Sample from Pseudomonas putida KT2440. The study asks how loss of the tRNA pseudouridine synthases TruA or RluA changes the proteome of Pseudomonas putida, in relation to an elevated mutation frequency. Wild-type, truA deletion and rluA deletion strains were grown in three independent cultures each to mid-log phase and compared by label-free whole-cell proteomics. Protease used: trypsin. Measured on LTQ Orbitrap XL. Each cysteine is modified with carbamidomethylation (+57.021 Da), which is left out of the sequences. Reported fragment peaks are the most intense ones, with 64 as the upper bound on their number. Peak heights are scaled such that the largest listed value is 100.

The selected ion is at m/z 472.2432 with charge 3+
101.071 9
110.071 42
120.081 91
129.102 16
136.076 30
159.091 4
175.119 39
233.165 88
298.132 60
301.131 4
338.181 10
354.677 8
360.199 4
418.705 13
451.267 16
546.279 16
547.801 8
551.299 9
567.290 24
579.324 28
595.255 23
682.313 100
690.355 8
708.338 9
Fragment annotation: 101.071 [immonium Q], 110.071 [immonium H], 136.076 [immonium Y], 175.119 [y1], 298.132 [b5++], 338.181 [y2], 354.677 [b6++], 418.705 [b7++], 451.267 [y3], 579.324 [y4], 595.255 [b5], 690.355 [y5-NH3], 708.338 [b6]
Top hit: GHREDLQQLYR (confidence 99%)
Calculated mass: 1413.7113 Da | Cleavages seen: 6 of 10 | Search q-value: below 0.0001 | Source protein: Glycosyl transferase (PP_4938, Q88D89) | Location: 272-282 | Taxon: Pseudomonas putida | Observed mass: 1413.708 Da | Order not shown by the fragments: G1-D5